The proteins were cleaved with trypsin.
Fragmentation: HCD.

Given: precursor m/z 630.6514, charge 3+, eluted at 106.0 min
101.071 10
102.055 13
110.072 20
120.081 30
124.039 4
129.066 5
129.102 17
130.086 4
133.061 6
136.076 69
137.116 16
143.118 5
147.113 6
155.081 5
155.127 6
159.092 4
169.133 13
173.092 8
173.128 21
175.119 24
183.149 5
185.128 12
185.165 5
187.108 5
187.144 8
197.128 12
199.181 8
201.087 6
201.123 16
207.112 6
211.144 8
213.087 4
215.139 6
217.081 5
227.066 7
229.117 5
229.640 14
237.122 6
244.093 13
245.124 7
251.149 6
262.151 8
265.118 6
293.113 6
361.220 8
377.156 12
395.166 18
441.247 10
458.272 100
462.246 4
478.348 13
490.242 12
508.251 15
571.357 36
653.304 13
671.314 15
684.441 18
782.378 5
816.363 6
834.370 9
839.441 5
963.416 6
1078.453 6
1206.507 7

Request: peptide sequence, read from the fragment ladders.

Precursor record: m/z 630.6514 | charge 3+ | neutral mass 1888.932 Da.

y series read C-terminus first; origin at water plus a proton (19.018):
y1 175.119: +156.101 = R
y2 262.151: +87.032 = S
y3 361.220: +99.069 = V
y4 458.272: +97.052 = P
y5 571.357: +113.085 = L/I
y6 684.441: +113.084 = L/I
What is left from the last y ion to MH+: 1205.50 = unidentified residues

Beginning at a proton (1.007), read the b ions from the N-terminus:
b? 395.166: +394.159 = unidentified residues
b? 508.251: +113.085 = L/I
b? 671.314: +163.063 = Y
b? 834.370: +163.056 = Y
b? 963.416: +129.046 = a gap consistent with E
b? 1078.453: +115.037 = D
b? 1206.507: +128.054 = Q

Reading, N- to C-terminus: (394.159 Da)LYY(129.046 Da)DQLLPVSR (unresolved stretches are given as masses). Mass does not tell L from I, so L stands for either.

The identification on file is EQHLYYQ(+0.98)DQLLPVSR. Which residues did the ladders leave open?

EQH accounts for the 394.159 gap (calc. 394.160).
Q(+0.98) accounts for the 129.046 gap (calc. 129.043).
Whole peptide: calculated 1888.932 Da, measured 1888.932.

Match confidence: 0.95
Annotation:
101.071	imm Q
102.055	a1
110.072	imm H
136.076	imm Y
169.133	int. PV-CO
175.119	y1
183.149	int. LP-CO
187.108	int. VS
197.128	int. PV
211.144	int. LP
229.640	y4++
244.093	int. DQ
245.124	y2-NH3
251.149	int. HL
262.151	y2
265.118	int. YQ(+0.98)-CO
293.113	int. YQ(+0.98)
361.220	y3
377.156	b3-H2O
395.166	b3
441.247	y4-NH3
458.272	y4
490.242	b4-H2O
508.251	b4
571.357	y5
653.304	b5-H2O
671.314	b5
684.441	y6
816.363	b6-H2O
834.370	b6
963.416	b7
1078.453	b8
1206.507	b9